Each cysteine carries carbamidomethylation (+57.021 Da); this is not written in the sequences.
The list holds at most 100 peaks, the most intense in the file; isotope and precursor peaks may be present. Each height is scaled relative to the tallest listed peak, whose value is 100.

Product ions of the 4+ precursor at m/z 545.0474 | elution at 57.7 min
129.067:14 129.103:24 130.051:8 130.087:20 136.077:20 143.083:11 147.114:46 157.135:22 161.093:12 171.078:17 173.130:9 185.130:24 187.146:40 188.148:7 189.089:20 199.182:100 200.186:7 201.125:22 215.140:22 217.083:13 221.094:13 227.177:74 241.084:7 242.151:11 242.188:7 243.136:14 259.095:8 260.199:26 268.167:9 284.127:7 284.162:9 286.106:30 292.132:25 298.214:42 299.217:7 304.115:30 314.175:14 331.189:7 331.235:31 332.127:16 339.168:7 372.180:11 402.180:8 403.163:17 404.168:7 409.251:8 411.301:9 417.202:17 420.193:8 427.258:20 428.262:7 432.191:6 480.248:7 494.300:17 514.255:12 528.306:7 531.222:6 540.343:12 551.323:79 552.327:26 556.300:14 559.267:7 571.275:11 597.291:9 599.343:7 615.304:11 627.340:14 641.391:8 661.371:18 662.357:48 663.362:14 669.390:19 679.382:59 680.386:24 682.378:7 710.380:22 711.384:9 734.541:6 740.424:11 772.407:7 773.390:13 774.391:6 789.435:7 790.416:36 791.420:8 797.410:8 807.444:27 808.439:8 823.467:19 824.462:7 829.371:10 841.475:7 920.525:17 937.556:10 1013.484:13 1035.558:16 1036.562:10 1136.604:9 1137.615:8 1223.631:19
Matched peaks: y_1-H2O at 129.103 | y_1-NH3 at 130.087 | immonium Y at 136.077 | y_1 at 147.114 | int LA-CO at 157.135 | int ST-CO at 161.093 | int ST-H2O at 171.078 | int LS-CO at 173.130 | int LA at 185.130 | int TL-CO at 187.146 | int TL-CO M+1 at 188.148 | int ST at 189.089 | a_2 at 199.182 | a_2 M+1 at 200.186 | int LS at 201.125 | int TL at 215.140 | int TD at 217.083 | int GY at 221.094 | b_2 at 227.177 | int EE-H2O at 241.084 | int LQ at 242.151 | y_2-H2O at 242.188 | int LE at 243.136 | int EE at 259.095 | y_2 at 260.199 | int STD-H2O at 286.106 | int GYA at 292.132 | b_3 at 298.214 | b_3 M+1 at 299.217 | int STD at 304.115 | int ALE at 314.175 | y_3 at 331.235 | int LEE at 372.180 | b_4 at 411.301 | int LSTD at 417.202 | int QGYA at 420.193 | int LALE at 427.258 | int LALE M+1 at 428.262 | y_4 at 494.300 | b_5 at 540.343 | y_5 at 551.323 | y_5 M+1 at 552.327 | a_6 at 641.391 | y_6-NH3 at 662.357 | y_6-NH3 M+1 at 663.362 | b_6 at 669.390 | y_6 at 679.382 | y_6 M+1 at 680.386 | y_13-H2O²⁺ at 710.380 | b_7 at 740.424 | y_7-NH3 at 790.416 | y_7-NH3 M+1 at 791.420 | y_7 at 807.444 | b_8-H2O at 823.467 | b_8 at 841.475 | y_8 at 920.525 | y_9 at 1035.558 | y_9 M+1 at 1036.562 | y_10 at 1136.604 | y_10 M+1 at 1137.615 | y_11 at 1223.631
Call: LLALEEATLSTDLQQGYALK
ID confidence: 99%
Modifications: none
Elemental formula: C97H161N23O33
Matched intensity: 79%
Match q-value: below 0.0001
Observed mass: 2176.160 Da
Order taken from the database: none

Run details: Cleaved with trypsin. Acquisition: HCD on Orbitrap Exploris 480.